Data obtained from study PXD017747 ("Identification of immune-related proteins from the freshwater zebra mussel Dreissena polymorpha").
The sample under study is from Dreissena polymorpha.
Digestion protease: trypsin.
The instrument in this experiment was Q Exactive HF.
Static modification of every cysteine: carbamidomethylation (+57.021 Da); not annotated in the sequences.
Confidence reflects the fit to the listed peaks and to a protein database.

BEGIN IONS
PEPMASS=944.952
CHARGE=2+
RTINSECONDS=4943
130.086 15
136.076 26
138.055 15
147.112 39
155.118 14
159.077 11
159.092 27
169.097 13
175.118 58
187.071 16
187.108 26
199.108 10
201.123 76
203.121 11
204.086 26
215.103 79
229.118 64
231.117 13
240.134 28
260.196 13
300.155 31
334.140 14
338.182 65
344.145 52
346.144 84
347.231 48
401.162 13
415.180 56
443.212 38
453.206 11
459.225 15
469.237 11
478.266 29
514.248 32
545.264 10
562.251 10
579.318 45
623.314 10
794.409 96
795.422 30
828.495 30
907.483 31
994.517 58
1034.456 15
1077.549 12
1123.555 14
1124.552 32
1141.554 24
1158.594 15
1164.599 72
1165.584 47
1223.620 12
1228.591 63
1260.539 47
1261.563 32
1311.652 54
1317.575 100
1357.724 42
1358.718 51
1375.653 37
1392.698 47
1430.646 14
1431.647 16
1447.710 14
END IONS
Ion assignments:
mz,ion
147.112,y1
260.196,y2
347.231,y3
478.266,y4
579.318,y5
794.409,y7
907.483,y8
994.517,y9
1141.554,y10
1228.591,y11
1375.653,y12
215.103,b2
443.212,b4
514.248,b5
130.086,y1-NH3
1123.555,y10-H2O
1311.652,y12-CH4SO
187.108,a2
300.155,int LDA
334.140,int DAF
344.145,int DLD
415.180,int DLDA
Rank 1: VDLDAFSM[+15.9949]SISQTMSIK
Conf.: near certain, 99%
Modified residues: oxidation on M8
Elemental formula: C80H133N19O29S2
Calculated monoisotopic mass: 1887.8958 Da
Intensity explained: 41%
Cleavages seen: 13 of 16
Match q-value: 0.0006
Source protein: Uncharacterized protein (DPMN_117771, A0A9D4JPL9)
Taxon: Dreissena polymorpha